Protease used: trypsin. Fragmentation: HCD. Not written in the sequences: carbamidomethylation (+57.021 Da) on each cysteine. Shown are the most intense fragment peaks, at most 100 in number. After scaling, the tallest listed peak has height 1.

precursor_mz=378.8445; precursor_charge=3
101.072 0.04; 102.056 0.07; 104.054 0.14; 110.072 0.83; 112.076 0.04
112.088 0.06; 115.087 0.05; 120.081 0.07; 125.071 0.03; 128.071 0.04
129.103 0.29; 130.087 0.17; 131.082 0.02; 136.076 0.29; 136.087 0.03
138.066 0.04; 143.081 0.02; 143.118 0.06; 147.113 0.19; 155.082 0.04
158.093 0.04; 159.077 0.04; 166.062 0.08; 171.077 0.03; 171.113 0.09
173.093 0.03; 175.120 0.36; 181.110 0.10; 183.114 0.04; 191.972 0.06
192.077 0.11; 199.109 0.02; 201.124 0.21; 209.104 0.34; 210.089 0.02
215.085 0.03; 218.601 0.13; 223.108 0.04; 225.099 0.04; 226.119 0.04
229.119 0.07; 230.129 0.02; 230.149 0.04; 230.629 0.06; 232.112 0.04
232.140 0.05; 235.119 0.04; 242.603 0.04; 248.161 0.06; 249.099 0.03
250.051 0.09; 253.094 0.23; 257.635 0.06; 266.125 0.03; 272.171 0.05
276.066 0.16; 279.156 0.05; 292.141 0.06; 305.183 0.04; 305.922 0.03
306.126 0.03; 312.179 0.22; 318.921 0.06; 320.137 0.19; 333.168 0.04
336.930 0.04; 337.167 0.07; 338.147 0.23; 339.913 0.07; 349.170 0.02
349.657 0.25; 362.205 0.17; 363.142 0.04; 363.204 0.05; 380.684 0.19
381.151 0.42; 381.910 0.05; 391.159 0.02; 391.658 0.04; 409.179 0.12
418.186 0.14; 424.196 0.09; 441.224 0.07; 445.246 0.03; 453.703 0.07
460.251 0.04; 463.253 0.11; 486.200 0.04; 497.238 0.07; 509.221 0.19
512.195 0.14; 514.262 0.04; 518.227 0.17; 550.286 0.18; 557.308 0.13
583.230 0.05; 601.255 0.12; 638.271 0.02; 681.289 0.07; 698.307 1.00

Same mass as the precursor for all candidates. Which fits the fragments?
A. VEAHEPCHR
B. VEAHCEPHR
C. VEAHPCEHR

It's C: VEAHPCEHR.

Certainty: 99%
Fragment ions: 102.056 -> imm. E, 110.072 -> imm. H, 112.088 -> imm. R-NH3, 158.093 -> y1-NH3, 175.120 -> y1, 201.124 -> a2, 229.119 -> b2, 312.179 -> y2, 320.137 -> internal EAH-H2O, 338.147 -> internal EAH, 349.657 -> y5^2+, 409.179 -> y6-H2O^2+, 418.186 -> y6^2+, 424.196 -> y3-NH3, 441.224 -> y3, 453.703 -> y7^2+, 509.221 -> y8-H2O^2+, 518.227 -> y8^2+, 601.255 -> y4, 698.307 -> y5